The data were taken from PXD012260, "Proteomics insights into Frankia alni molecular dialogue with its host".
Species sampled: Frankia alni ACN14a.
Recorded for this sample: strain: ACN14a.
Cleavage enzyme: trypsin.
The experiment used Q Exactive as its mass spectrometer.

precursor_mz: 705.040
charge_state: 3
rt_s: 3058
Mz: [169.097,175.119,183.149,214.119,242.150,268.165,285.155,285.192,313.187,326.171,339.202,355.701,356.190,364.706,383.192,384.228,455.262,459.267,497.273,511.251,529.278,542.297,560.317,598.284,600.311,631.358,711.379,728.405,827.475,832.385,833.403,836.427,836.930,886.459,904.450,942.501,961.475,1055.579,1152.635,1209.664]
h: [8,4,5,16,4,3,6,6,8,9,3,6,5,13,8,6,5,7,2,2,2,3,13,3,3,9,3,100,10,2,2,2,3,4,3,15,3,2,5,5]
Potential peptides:
1) AAAVAASFSGAGPIDVPATGAVGR, confident
PTMs: none; Organism: Frankia alni; Order taken from the database: F8-A11, G20-G23
Peaks accounted for: 175.119 y1; 459.267 y5; 560.317 y6; 631.358 y7; 728.405 y8; 364.706 y8^2; 827.475 y9; 942.501 y10; 1055.579 y11; 1152.635 y12; 1209.664 y13; 214.119 b3; 313.187 b4; 384.228 b5; 455.262 b6; 542.297 b7; 904.450 b11; 961.475 b12; 711.379 y8-NH3; 355.701 y8-H2O^2; 356.190 y8-NH3^2; 285.192 a4; 169.097 int(PA); 242.150 int(AAV); 268.165 int(GPI); 285.155 int(GAVG); 326.171 int(PID); 339.202 int(AGPI); 383.192 int(GPID); 497.273 int(PATGAV)